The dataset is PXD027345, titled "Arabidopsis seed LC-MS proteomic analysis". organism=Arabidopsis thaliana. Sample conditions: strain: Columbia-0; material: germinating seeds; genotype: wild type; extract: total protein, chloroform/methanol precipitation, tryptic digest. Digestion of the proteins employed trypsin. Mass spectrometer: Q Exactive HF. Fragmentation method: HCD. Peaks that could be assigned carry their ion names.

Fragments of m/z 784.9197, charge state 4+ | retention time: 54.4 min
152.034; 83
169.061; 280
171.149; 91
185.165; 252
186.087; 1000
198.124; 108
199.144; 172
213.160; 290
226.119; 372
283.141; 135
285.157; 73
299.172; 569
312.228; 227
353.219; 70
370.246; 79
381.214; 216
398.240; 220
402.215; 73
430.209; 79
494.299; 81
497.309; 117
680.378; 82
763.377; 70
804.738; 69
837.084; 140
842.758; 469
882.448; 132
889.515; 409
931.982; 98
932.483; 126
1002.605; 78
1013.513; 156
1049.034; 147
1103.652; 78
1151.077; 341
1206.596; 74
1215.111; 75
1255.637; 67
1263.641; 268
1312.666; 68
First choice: unidentified
Precursor neutral mass: 3135.650 Da